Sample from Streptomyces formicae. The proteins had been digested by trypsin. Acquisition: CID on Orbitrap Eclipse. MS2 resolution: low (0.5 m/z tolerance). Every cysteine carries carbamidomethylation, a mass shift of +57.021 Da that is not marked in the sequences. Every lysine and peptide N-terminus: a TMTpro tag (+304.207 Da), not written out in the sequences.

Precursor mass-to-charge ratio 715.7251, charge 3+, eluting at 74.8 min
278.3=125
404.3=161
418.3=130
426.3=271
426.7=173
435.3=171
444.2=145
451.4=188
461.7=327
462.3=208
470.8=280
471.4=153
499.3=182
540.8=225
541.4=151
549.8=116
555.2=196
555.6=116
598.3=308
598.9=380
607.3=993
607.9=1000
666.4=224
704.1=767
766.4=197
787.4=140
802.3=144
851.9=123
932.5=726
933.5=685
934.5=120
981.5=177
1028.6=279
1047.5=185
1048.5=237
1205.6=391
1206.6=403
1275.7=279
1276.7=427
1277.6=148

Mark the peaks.
444.2 y4, 932.5 y8, 1047.5 y9, 1205.6 y11, 1276.7 y12, 418.3 b1, 555.2 b2, 278.3 b2²⁺, 435.3 b6²⁺, 470.8 b7²⁺, 499.3 b8²⁺, 549.8 b9²⁺, 607.3 b10²⁺, 802.3 b13²⁺, 851.9 b14²⁺, 426.3 y4-H2O, 540.8 b9-H2O²⁺, 598.3 b10-H2O²⁺, 787.4 y16-NH3²⁺ or y16-H2O²⁺, 1277.6 y12+i

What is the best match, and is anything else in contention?
* IHVGGTAGTDPYEVLVGR [0.99]